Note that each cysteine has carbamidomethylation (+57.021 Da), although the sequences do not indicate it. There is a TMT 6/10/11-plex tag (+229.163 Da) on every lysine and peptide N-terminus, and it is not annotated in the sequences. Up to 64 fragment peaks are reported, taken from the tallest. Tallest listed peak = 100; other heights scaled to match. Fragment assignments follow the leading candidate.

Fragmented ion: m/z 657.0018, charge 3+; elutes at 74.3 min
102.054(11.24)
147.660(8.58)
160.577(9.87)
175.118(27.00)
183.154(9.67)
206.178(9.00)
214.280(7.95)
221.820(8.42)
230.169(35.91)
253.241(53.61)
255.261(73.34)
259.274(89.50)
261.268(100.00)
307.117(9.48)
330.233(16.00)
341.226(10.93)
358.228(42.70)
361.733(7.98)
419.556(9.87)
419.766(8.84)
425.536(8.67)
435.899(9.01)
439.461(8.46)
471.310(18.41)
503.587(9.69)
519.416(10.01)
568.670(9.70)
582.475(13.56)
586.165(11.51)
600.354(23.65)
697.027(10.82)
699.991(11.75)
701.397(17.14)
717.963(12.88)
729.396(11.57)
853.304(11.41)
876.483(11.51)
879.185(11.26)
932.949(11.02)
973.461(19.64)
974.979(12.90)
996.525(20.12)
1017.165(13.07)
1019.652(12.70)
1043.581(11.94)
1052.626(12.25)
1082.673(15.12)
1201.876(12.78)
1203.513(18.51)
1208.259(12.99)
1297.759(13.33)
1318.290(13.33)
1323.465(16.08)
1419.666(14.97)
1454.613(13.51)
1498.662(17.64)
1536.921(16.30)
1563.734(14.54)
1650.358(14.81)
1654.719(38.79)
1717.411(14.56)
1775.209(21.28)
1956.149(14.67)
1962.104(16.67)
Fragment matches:
175.12: y1
996.53: y6
1498.66: y10
358.23: b1
471.31: b2
600.35: b3
729.40: b4
973.46: b6
1203.51: b8
330.23: a1
701.40: a4
102.05: E immonium
230.17: intact tag
Proposed sequence: QLEEEDDDAYKR
Confidence: near certain, 99%
Mods: only the fixed ones
Calculated monoisotopic mass: 1967.9842 Da
Precursor error: -0.3 ppm
Explained intensity: 24%
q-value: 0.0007
Source protein: Large ribosomal subunit protein uL18 (MGAL_10B016514, A0A8B6GGN9)
Order not fixed by the main ion series: E5-D6, A9-K11

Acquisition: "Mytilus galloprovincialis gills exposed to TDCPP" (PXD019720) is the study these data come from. The biological source of the sample is Mytilus galloprovincialis. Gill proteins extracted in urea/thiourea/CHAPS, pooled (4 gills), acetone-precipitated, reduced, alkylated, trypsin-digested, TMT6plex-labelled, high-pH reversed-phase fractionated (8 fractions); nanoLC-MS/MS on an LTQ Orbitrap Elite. The sample: run type: fraction series; material: gills; mixed conditions: control, solvent control (acetone) and TDCPP 10 µg/L at 7 and 28 days; extract: high pH reversed-phase peptide fraction; fraction: fraction 1. Digest: trypsin. Which instrument? LTQ Orbitrap Elite.